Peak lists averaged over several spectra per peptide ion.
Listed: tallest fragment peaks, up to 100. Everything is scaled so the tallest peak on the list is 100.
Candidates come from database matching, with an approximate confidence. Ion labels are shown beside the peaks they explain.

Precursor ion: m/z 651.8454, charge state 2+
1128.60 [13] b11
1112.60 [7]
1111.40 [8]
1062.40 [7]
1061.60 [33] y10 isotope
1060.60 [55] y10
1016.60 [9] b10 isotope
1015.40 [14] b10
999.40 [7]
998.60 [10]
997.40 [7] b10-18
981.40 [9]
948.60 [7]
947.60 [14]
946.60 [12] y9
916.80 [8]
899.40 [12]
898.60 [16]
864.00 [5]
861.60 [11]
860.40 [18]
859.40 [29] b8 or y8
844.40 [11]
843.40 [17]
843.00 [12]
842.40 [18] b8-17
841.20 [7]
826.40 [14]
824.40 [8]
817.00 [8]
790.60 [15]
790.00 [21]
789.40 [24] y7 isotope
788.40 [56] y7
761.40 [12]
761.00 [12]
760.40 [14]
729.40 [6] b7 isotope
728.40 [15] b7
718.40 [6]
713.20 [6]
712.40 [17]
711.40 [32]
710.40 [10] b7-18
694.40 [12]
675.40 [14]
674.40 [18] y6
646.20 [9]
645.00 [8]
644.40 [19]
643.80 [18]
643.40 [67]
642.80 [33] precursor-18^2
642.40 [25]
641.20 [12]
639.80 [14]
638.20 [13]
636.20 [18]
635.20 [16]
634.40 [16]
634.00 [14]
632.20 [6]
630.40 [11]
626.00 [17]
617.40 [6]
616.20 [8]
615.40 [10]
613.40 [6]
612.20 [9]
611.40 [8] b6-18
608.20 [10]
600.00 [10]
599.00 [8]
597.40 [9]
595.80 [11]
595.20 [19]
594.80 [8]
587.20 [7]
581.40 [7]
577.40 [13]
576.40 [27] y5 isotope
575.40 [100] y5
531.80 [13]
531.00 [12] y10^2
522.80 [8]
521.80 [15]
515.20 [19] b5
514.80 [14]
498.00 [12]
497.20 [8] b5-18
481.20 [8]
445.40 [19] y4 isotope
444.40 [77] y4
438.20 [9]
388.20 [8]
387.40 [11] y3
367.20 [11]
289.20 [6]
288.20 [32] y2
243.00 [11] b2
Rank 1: IENSANVMGVIR
Estimated probability: 0.99
Modifications: none
Calculated mass: 1301.6762 Da
Backbone bonds with an ion: 9 of 11

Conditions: The sample was taken from Danio rerio. Peptide fragmentation: CID. The fragment scans are low resolution (about ±0.5 m/z).